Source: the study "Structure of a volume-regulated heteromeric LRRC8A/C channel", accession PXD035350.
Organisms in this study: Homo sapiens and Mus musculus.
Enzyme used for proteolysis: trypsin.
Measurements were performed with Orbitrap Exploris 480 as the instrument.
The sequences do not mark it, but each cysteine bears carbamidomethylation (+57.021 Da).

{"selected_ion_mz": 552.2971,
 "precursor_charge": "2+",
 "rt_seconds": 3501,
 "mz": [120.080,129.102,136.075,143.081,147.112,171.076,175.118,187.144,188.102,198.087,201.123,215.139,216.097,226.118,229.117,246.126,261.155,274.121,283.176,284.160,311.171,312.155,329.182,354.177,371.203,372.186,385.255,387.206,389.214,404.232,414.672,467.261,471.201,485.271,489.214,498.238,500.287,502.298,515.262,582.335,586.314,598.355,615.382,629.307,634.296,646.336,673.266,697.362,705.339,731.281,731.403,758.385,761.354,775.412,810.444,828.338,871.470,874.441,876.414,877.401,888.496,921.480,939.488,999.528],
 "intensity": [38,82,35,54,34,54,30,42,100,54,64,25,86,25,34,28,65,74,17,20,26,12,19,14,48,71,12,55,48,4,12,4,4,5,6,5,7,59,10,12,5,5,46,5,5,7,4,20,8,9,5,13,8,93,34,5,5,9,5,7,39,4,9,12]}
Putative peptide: NTLCLIQNK, near certain, 99%
Formula: C46H82N14O15S | Theoretical neutral mass: 1102.5805 Da | Precursor mass error: -0.8 ppm | Intensity explained: 66% | Source protein: Clusterin-associated protein 1 (CLUAP1, Q96AJ1) | Residues: 289-297 | Order not shown by the fragments: N1-T2
Peak annotations:
m/z 147.112: y1 +K
m/z 261.155: y2 +N
m/z 389.214: y3 +Q
m/z 502.298: y4 +I
m/z 615.382: y5 +L
m/z 775.412: y6 +C
m/z 888.496: y7 +L
m/z 216.097: b2 +NT
m/z 329.182: b3 +L
m/z 489.214: b4 +C
m/z 129.102: y1-H2O
m/z 371.203: y3-H2O
m/z 372.186: y3-NH3
m/z 485.271: y4-NH3
m/z 598.355: y5-NH3
m/z 758.385: y6-NH3
m/z 871.470: y7-NH3
m/z 198.087: b2-H2O
m/z 311.171: b3-H2O
m/z 312.155: b3-NH3
m/z 471.201: b4-H2O
m/z 188.102: a2
m/z 187.144: int. TL-CO
m/z 215.139: int. TL
m/z 246.126: int. LC-CO
m/z 274.121: int. LC
m/z 387.206: int. LCL
m/z 500.287: int. LCLI
m/z 515.262: int. CLIQ